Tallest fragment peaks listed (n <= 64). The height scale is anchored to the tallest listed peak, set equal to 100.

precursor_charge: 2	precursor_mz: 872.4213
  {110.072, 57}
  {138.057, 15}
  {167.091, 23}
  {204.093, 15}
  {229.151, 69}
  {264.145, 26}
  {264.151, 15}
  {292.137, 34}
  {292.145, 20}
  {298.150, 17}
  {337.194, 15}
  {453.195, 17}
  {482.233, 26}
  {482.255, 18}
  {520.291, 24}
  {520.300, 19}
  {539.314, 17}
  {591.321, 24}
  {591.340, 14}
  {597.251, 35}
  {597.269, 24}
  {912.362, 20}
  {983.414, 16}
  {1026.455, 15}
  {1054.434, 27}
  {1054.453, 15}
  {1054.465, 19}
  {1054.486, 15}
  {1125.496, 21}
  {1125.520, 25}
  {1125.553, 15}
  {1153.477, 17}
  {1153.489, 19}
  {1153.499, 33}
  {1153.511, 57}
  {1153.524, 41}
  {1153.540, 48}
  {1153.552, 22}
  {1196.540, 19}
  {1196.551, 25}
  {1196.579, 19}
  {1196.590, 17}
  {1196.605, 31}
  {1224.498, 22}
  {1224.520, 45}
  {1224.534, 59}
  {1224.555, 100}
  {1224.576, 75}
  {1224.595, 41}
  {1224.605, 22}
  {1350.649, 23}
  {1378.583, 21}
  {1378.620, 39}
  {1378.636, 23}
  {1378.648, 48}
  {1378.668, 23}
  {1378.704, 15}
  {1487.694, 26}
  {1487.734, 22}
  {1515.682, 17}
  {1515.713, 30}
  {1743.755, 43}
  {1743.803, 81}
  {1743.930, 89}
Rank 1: (+42.01)-ARPDDEEGAAVAPGHPL
Confidence in the match: confident
Modified residues: acetylation on the N-terminus
Molecular formula: C74H114N22O27
Precursor mass error: +3.2 ppm
Matched intensity: 30%
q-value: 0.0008
Source protein: Choline/ethanolamine transporter FLVCR1 (FLVCR1, Q9Y5Y0)
Residues: 2-18
Neutral mass: 1742.828 Da
Annotation: 110.072 is imm(H), 229.151 is y2, 482.233 is b4, 520.291 is y5, 591.321 is y6, 597.269 is b5, 912.362 is b8, 983.414 is b9, 1026.455 is a10, 1054.453 is b10, 1125.520 is a11, 1153.511 is b11, 1196.551 is a12, 1224.555 is b12, 1378.620 is b14, 1487.694 is a15, 1515.682 is b15

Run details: Material from Homo sapiens was analysed. Sample preparation did not include digestion with a protease. Source instrument: TripleTOF 5600.